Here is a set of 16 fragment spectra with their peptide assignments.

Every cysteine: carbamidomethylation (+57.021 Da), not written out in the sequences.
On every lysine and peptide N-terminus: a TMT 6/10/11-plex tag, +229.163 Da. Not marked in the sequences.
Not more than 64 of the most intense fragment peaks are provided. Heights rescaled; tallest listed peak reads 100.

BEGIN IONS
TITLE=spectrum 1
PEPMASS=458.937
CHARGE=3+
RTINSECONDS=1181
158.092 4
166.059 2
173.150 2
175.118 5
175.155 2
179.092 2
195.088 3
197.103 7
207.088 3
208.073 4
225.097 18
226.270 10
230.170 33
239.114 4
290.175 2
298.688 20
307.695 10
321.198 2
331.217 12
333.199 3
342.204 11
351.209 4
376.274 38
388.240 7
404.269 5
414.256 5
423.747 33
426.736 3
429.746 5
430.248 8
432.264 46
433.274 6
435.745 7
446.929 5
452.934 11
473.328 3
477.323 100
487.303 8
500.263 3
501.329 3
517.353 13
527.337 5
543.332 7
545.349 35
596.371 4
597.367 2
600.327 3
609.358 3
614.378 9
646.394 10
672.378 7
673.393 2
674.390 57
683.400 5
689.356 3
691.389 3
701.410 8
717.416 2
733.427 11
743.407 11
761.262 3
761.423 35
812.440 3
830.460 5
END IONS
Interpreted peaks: y2 (477.323), b4 (674.390), b2 (432.264), y1 (376.274), b3 (545.349), b5 (761.423), intact tag (230.170), y3-18^2+ (298.688), internal-SH (225.097), a3 (517.353), b1 (331.217), a5 (733.427), b5-18 (743.407), y4-18^2+ (342.204), precursor-18^3+ (452.934), y3^2+ (307.695), a4 (646.394), y3 (614.378), y4 (701.410), internal-SH-28 (197.103), y4-18 (683.400), y5 (830.460), b2-18 (414.256), a2 (404.269), b3-18 (527.337), y3-18 (596.371), y4^2+ (351.209), internal-HT (239.114), y5-18 (812.440), b7^2+ (500.263), internal-SH-18 (207.088)
Candidate peptides:
1. TTIESHTK (99%)
Backbone bonds with an ion: 7 of 7; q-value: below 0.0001; Organism: Homo sapiens; Stretches of unproven order: none

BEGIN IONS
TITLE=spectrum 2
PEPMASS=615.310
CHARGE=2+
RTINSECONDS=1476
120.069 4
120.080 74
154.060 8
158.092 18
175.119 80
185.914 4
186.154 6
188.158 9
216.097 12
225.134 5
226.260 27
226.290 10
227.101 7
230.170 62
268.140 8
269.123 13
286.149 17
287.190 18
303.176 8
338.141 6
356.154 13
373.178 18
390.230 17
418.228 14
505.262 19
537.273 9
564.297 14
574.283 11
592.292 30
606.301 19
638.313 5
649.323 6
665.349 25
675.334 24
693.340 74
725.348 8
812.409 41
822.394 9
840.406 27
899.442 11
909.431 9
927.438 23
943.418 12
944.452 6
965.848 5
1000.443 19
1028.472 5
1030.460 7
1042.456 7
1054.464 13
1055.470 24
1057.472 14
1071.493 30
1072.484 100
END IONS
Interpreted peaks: y1 (175.119), Imm-F (120.080), b5 (693.340), intact tag (230.170), a6 (812.409), b4 (592.292), b6 (840.406), a5 (665.349), b5-18 (675.334), b7 (927.438), b3 (505.262), precursor-18^2+ (606.301), y3-17 (373.178), b1 (287.190), y1-17 (158.092), a2 (390.230), y2-17 (286.149), b2 (418.228), a4 (564.297), internal-SQ (216.097), y8 (943.418), a7 (899.442), b4-18 (574.283), b7-18 (909.431), b6-18 (822.394), y4 (537.273), y2 (303.176), y6 (725.348)
Candidate peptides:
1. GMSSTFSQR (99%)
Backbone bonds with an ion: 8 of 8; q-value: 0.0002; Organism: Homo sapiens; Stretches of unproven order: none

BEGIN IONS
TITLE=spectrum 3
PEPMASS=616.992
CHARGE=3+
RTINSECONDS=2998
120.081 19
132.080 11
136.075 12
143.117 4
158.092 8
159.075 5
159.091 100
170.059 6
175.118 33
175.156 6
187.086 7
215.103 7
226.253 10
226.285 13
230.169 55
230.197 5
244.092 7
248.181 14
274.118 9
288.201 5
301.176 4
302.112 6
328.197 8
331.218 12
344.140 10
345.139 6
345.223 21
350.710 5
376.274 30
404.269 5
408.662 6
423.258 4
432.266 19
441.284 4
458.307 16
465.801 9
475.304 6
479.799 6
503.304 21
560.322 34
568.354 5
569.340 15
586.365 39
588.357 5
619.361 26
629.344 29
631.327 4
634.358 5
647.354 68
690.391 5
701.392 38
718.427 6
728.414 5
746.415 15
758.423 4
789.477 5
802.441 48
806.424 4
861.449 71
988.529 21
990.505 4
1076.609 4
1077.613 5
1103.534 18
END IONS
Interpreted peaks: Imm-W (159.091), b7 (861.449), b5 (647.354), intact tag (230.169), y7 (802.441), y5 (586.365), y6 (701.392), b4 (560.322), y1 (175.118), b5-18 (629.344), a5 (619.361), y8 (988.529), y3 (345.223), b3 (503.304), b2 (432.266), y9 (1103.534), y4 (458.307), b6 (746.415), y5-17 (569.340), b1 (331.218), internal-DW-28 (274.118), y3-17 (328.197), y1-17 (158.092), internal-DQ (244.092), internal-VD (215.103), a6 (718.427), internal-TDQ (345.139), internal-DW (302.112), a3 (475.304), a2 (404.269), b6-18 (728.414), y2 (288.201), y4-17 (441.284)
Candidate peptides:
1. TTAGSVDWTDQLGLR (99%)
Backbone bonds with an ion: 14 of 14; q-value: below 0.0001; Organism: Homo sapiens; Stretches of unproven order: none

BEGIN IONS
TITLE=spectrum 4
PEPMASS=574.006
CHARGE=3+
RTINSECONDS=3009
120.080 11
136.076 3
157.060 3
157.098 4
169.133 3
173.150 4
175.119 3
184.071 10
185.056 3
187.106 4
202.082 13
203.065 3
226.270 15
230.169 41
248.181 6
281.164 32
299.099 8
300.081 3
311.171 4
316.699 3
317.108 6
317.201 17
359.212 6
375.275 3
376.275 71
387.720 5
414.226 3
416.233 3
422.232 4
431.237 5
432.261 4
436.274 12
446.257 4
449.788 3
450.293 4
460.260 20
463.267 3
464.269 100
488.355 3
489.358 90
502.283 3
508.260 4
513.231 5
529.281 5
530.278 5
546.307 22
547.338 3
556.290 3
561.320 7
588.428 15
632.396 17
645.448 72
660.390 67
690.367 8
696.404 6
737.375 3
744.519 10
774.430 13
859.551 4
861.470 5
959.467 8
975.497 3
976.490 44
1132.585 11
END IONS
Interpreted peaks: b2 (464.269), y2 (489.358), y4 (645.448), y1 (376.275), b4 (660.390), b7 (976.490), intact tag (230.169), b1 (317.201), a4 (632.396), y3 (588.428), internal-NS (202.082), b5 (774.430), a2 (436.274), Imm-F (120.080), b9 (1132.585), internal-NS-18 (184.071), y5 (744.519), internal-NSD-18 (299.099), b7-17 (959.467), b3 (561.320), internal-NSD (317.108), b6 (861.470), internal-PVNSD (513.231), internal-PVN (311.171), y6 (859.551), b2-18 (446.257), internal-VG (157.098), internal-SD (203.065), internal-SD-18 (185.056)
Candidate peptides:
1. SFPVNSDVGVLK (99%)
Backbone bonds with an ion: 11 of 11; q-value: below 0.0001; Organism: Homo sapiens; Stretches of unproven order: none

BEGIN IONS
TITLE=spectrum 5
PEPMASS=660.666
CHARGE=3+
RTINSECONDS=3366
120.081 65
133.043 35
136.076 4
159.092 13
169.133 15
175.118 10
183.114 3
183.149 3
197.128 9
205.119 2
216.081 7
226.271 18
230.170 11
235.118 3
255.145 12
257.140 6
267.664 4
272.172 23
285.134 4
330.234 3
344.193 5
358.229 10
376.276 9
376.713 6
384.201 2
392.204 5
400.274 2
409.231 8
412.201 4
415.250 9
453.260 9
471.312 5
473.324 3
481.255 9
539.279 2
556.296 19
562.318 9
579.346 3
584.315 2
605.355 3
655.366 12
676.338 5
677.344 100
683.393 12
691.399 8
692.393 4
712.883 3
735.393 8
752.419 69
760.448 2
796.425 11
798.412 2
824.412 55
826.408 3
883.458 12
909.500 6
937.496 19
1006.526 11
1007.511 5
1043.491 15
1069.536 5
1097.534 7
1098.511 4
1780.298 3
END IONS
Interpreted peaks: b4 (677.344), y6 (752.419), Imm-F (120.081), b5 (824.412), Imm-C(cam) (133.043), y2 (272.172), b6 (937.496), y4 (556.296), y8 (1043.491), internal-PV-28 (169.133), y5 (655.366), y7 (883.458), y2-17 (255.145), intact tag (230.170), y1 (175.118), b1 (358.229), internal-PVFH (481.255), b2 (415.250), internal-PV (197.128), b3 (562.318), y3 (409.231), y6-17 (735.393), b7 (1097.534), internal-FH-28 (257.140), a6 (909.500), y6^2+ (376.713), y3-17 (392.204), a7 (1069.536), internal-FH (285.134), internal-HP (235.118), a1 (330.234), y3^2+ (205.119), internal-VFH (384.201)
Candidate peptides:
1. QGFDFLCMPVFHPR (99%)
Backbone bonds with an ion: 13 of 13; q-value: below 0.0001; Organism: Homo sapiens; Stretches of unproven order: none

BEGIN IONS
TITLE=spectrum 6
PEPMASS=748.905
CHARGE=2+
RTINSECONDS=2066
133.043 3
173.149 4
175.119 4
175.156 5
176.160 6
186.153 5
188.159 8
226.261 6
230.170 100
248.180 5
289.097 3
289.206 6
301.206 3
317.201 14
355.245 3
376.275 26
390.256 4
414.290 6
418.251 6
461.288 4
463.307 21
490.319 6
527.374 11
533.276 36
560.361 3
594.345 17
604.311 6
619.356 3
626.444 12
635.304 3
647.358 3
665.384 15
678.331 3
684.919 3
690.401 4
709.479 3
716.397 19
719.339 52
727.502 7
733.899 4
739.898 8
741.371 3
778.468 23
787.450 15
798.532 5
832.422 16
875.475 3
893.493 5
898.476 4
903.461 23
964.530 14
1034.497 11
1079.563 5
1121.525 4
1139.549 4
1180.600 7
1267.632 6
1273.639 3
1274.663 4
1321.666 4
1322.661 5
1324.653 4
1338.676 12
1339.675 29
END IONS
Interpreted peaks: intact tag (230.170), b5 (719.339), b3 (533.276), y1 (376.275), b7 (903.461), y5 (778.468), y2 (463.307), y3 (594.345), b6 (832.422), y4 (665.384), y7 (964.530), b1 (317.201), b8 (1034.497), precursor-18^2+ (739.898), y9 (1180.600), a1 (289.206), b4 (604.311), b2 (418.251), y8 (1079.563), y6 (893.493), b9 (1121.525), a2 (390.256)
Candidate peptides:
1. STDADLAMSK (99%)
Backbone bonds with an ion: 9 of 9; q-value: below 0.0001; Organism: Homo sapiens; Stretches of unproven order: none

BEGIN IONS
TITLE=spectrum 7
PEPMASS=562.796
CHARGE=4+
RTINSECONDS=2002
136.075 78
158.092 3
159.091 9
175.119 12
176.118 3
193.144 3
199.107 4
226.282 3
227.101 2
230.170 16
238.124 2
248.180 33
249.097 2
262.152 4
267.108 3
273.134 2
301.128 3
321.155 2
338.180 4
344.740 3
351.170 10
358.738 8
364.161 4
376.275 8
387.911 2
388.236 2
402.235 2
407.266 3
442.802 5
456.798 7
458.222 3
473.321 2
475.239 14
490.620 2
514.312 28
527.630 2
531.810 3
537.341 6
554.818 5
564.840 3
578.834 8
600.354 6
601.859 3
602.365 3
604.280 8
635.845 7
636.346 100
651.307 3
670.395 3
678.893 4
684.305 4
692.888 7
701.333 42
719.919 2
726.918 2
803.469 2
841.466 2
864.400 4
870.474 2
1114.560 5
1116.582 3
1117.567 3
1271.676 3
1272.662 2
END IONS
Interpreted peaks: b7^2+ (636.346), Imm-Y (136.075), y5 (701.333), b5^2+ (514.312), intact tag (230.170), y3 (475.239), y1 (175.119), y5^2+ (351.170), y4 (604.280), b2^2+ (358.738), b6^2+ (578.834), b8^2+ (692.888), b4^2+ (456.798), y2 (338.180), internal-PEH (364.161), y6 (864.400), y5-17 (684.305), internal-EP-28 (199.107), b3^2+ (407.266), b7 (1271.676), y1-17 (158.092), internal-EH (267.108), internal-HY (301.128), y3^2+ (238.124), internal-EP (227.101), internal-EH-18 (249.097), y2-17 (321.155), internal-HY-28 (273.134)
Candidate peptides:
1. KEPVDEDLYPEHYR (99%)
Backbone bonds with an ion: 12 of 13; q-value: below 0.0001; Organism: Homo sapiens; Stretches of unproven order: K1-E2

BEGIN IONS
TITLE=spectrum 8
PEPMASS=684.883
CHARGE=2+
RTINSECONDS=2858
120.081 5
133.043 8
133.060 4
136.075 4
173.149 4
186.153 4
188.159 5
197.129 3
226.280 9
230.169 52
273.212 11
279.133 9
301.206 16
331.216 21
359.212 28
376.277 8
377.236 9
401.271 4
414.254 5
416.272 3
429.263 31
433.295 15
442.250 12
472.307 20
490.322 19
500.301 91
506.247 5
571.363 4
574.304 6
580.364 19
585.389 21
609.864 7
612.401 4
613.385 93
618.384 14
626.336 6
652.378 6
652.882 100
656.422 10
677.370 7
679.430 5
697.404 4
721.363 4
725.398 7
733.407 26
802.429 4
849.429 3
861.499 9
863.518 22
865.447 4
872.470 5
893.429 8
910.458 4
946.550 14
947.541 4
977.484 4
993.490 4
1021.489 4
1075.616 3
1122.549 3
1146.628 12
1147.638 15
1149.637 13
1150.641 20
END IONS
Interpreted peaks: precursor-64^2+ (652.882), intact tag (230.169), b1 (359.212), y6 (863.518), a1 (331.216), y3 (580.364), y2 (433.295), y7-64 (946.550), b2-64 (442.250), y1 (376.277), b5-64 (725.398), b4-64 (626.336), b6-64 (872.470), y4 (679.430), b2 (506.247), Imm-F (120.081), b7 (993.490), y2-17 (416.272)
Candidate peptides:
1. EM[Oxidation]PSVFGK (90%)
Backbone bonds with an ion: 6 of 7; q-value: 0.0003; Stretches of unproven order: P3-S4

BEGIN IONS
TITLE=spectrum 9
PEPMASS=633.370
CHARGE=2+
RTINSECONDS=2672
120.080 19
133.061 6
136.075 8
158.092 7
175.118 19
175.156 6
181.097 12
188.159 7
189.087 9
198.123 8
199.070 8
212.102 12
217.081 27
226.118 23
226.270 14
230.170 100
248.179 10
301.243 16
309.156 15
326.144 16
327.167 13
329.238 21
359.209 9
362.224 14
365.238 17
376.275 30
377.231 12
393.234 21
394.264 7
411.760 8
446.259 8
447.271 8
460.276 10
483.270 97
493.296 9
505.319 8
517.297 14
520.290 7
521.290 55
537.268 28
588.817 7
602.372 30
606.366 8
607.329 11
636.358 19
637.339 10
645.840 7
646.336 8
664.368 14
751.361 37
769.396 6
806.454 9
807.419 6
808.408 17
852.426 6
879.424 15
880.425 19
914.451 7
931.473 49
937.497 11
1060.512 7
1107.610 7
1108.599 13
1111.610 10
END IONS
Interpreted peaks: intact tag (230.170), y3 (602.372), y1 (376.275), b1 (329.238), Imm-F (120.080), a1 (301.243), b4 (664.368), b3 (517.297), y6 (937.497), b2 (460.276), y5 (806.454), y2 (505.319)
Candidate peptides:
1. VMGFPEK (99%)
Backbone bonds with an ion: 6 of 6; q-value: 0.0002; Organism: Homo sapiens; Stretches of unproven order: none

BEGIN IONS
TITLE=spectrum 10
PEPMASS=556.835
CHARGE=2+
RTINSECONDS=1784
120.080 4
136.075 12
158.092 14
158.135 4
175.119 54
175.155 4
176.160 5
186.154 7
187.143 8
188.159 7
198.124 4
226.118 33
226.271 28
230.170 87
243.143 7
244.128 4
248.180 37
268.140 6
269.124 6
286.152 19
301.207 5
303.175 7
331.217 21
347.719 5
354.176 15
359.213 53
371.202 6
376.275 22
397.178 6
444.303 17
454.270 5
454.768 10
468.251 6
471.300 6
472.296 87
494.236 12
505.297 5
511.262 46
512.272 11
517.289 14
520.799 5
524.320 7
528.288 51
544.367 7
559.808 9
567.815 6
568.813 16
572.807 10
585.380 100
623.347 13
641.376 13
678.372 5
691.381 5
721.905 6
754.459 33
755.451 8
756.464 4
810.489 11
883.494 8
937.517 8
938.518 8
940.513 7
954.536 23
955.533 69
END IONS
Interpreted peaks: b3 (585.380), b2 (472.296), intact tag (230.170), y1 (175.119), b1 (359.213), y4 (528.288), y4-17 (511.262), y6 (754.459), internal-PQ (226.118), a1 (331.217), y2-17 (286.152), a2 (444.303), internal-PQQ (354.176), y1-17 (158.092), y5 (641.376), b5 (810.489), y2 (303.175), internal-PQ-28 (198.124)
Candidate peptides:
1. ELIPQQR (95%)
Backbone bonds with an ion: 5 of 6; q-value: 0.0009; Organism: Homo sapiens; Stretches of unproven order: P4-Q5

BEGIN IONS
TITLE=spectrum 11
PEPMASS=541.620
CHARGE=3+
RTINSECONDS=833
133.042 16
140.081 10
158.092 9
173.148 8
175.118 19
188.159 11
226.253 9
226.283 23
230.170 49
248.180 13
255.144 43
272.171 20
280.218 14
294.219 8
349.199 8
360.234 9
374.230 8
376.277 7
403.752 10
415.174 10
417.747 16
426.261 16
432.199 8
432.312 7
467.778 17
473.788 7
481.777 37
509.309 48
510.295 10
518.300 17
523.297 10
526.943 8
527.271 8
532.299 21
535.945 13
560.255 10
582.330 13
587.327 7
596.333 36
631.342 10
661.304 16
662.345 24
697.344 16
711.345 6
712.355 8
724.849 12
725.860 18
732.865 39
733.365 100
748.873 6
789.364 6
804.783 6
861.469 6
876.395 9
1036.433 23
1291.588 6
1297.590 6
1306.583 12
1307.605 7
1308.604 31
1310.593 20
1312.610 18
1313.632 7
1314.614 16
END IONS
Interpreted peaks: intact tag (230.170), y2-17 (255.144), b4^2+ (481.777), b6^2+ (596.333), y8 (1036.433), b5^2+ (532.299), y2 (272.171), y1 (175.118), Imm-C(cam) (133.042), b3^2+ (417.747), y5 (661.304), precursor-17^3+ (535.945), b5-18^2+ (523.297), y4 (560.255), y3-17 (415.174), y7 (876.395), y1-17 (158.092), b1^2+ (294.219), y3 (432.199), b2^2+ (374.230), b6-18^2+ (587.327), y6 (789.364)
Candidate peptides:
1. KCSQTQCPR (99%)
Backbone bonds with an ion: 8 of 8; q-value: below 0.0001; Organism: Homo sapiens; Stretches of unproven order: none

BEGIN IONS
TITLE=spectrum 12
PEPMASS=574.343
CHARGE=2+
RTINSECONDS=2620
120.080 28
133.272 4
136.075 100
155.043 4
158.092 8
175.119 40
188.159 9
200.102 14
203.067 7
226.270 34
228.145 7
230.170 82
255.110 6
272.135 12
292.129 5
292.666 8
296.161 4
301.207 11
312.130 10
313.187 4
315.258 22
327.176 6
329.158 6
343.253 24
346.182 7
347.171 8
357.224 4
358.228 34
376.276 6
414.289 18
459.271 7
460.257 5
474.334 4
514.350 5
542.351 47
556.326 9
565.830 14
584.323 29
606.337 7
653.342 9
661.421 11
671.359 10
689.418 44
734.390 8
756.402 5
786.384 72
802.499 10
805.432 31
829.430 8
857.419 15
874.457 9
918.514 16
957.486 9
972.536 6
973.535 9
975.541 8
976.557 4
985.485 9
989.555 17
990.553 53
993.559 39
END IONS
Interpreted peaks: intact tag (230.170), b3 (542.351), b4 (689.418), y1 (175.119), y7 (805.432), Imm-F (120.080), b1 (343.253), a1 (315.258), b2 (414.289), precursor-17^2+ (565.830), y2-17 (272.135), a4 (661.421), b5 (802.499), internal-AQF (347.171), y6 (734.390), y1-17 (158.092), y5 (606.337), y4 (459.271), y3 (346.182), y3-17 (329.158), internal-AQFI (460.257), a3 (514.350)
Candidate peptides:
1. LAQFIGNR (99%)
Backbone bonds with an ion: 6 of 7; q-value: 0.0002; Organism: Homo sapiens; Stretches of unproven order: G6-N7

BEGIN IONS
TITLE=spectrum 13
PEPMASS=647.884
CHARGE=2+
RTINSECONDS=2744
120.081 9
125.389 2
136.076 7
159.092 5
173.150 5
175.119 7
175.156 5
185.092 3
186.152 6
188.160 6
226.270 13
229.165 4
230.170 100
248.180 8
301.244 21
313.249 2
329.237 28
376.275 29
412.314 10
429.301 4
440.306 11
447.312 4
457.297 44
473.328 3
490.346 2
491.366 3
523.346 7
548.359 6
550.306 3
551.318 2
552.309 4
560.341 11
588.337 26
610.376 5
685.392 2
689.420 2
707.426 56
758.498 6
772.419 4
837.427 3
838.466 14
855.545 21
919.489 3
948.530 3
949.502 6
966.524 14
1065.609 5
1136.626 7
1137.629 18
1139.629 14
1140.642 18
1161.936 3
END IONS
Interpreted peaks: intact tag (230.170), y4 (707.426), b2 (457.297), y1 (376.275), b1 (329.237), b3 (588.337), a1 (301.244), y6 (966.524), y5 (838.466), a3 (560.341), Imm-F (120.081), y2 (523.346), y6-17 (949.502), y3 (610.376), a2 (429.301), b5 (772.419), b6 (919.489), internal-PS (185.092), b4 (685.392), y4-18 (689.420)
Candidate peptides:
1. VQMPSFK (99%)
Backbone bonds with an ion: 6 of 6; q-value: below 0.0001; Organism: Homo sapiens; Stretches of unproven order: none

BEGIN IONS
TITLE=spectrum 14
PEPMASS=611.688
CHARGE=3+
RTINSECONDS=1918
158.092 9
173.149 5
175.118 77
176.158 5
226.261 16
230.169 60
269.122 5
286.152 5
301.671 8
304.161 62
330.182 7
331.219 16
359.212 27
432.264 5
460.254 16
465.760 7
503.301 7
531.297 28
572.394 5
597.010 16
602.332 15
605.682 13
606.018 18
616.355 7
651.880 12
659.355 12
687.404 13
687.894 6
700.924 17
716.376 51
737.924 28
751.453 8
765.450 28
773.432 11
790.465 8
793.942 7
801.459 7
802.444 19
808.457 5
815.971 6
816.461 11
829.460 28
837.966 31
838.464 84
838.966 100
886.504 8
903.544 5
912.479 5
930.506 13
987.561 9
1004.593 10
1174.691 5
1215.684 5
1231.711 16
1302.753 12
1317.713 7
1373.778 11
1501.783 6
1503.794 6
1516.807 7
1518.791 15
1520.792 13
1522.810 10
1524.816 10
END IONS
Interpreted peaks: y1 (175.118), y2 (304.161), intact tag (230.169), b6 (716.376), b7 (829.460), y12^2+ (737.924), b11^2+ (765.450), b3 (531.297), b1 (359.212), precursor-18^3+ M+1 (606.018), b10^2+ (700.924), y9 (1231.711), a1 (331.219), b2 (460.254), b4 (602.332), b8 (930.506), y11^2+ (687.404), precursor-18^3+ (605.682), y10 (1302.753), b5 (659.355), y10^2+ (651.880), y4-17 (773.432), y11 (1373.778), y6 (1004.593), y1-17 (158.092), y6-17 (987.561), y4 (790.465), a7 (801.459), a3 (503.301), y9^2+ (616.355), y5 (903.544), a2 (432.264), y2-18 (286.152), y8 (1174.691), internal-TLK (572.394)
Candidate peptides:
1. ETAAGGLTLKEER (99%)
Backbone bonds with an ion: 12 of 12; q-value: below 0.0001; Organism: Homo sapiens; Stretches of unproven order: none

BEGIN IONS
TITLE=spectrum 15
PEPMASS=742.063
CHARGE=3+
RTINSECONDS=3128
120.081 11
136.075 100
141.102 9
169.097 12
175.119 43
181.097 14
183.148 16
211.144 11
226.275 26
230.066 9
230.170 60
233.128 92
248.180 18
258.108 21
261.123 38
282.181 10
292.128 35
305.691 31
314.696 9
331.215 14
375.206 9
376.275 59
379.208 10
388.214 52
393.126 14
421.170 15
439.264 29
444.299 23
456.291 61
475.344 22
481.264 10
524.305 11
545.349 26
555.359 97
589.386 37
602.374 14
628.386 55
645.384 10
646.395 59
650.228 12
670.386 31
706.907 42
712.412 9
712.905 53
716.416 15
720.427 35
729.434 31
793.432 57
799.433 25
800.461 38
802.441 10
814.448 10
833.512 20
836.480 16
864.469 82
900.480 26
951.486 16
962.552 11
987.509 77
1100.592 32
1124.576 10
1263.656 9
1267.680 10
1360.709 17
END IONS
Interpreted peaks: Imm-Y (136.075), y5 (555.359), internal-PY-28 (233.128), b6 (864.469), y9 (987.509), y4 (456.291), intact tag (230.170), b4 (646.395), b5 (793.432), b4-18 (628.386), y1 (175.119), internal-PY (261.123), y10 (1100.592), y6 (670.386), b5-64 (729.434), y4-17 (439.264), y8 (900.480), b3 (545.349), y7 (799.433), b2 (444.299), y12 (1360.709), internal-PL-28 (183.148), b1 (331.215), internal-AP (169.097), internal-PL (211.144), internal-PLA (282.181), b8 (1124.576), y11 (1263.656), internal-AP-28 (141.102)
Candidate peptides:
1. TLTTM[Oxidation]APYLSTEDVPLAR (99%)
Backbone bonds with an ion: 15 of 17; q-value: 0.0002; Organism: Homo sapiens; Stretches of unproven order: P15-A17

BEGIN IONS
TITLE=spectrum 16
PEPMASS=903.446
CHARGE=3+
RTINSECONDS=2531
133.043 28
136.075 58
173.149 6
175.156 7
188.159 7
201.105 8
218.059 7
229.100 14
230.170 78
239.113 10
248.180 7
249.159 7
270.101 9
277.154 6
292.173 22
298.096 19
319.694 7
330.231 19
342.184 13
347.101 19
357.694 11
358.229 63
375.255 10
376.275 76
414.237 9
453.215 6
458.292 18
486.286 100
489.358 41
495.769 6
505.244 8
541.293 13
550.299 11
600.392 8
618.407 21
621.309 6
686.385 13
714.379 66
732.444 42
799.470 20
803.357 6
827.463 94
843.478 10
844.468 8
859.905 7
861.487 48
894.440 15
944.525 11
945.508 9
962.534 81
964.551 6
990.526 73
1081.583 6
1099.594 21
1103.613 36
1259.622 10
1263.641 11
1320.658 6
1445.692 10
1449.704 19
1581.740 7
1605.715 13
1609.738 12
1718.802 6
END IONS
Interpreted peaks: b2 (486.286), b5 (827.463), y6 (962.534), intact tag (230.170), y1 (376.275), b6 (990.526), b4 (714.379), b1 (358.229), Imm-Y (136.075), y5 (861.487), y4 (732.444), y2 (489.358), b7 (1103.613), Imm-C(cam) (133.043), y7 (1099.594), y3 (618.407), a5 (799.470), b10 (1449.704), a1 (330.231), internal-CH (298.096), internal-CGE (347.101), a2 (458.292), internal-PM (229.100), a4 (686.385), y11 (1605.715), internal-PMI (342.184), y7-18^2+ (541.293), b11 (1609.738), y7^2+ (550.299), b8 (1263.641), y6-18 (944.525), y5-18 (843.478), y10 (1445.692), y8 (1259.622), internal-HT (239.113), internal-CH-28 (270.101), y6-17 (945.508), internal-PM-28 (201.105), internal-PMIY (505.244), y3-18 (600.392), internal-CG (218.059), internal-IY-28 (249.159), a11 (1581.740), y12^2+ (859.905), y7-18 (1081.583), b9 (1320.658), internal-IY (277.154), y8-18^2+ (621.309), y12 (1718.802), y11^2+ (803.357)
Candidate peptides:
1. QQPMIYICGECHTENEIK (99%)
Backbone bonds with an ion: 16 of 17; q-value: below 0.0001; Organism: Homo sapiens; Stretches of unproven order: P3-M4

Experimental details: Derived from Homo sapiens. Recorded for this sample: strain: SaOS-2; material: osteosarcoma cells; tmt mix: MST4 overexpression and empty vector control, three replicates each. Proteolytic enzyme: trypsin. Fragment spectra were generated by HCD and measured on Orbitrap Fusion.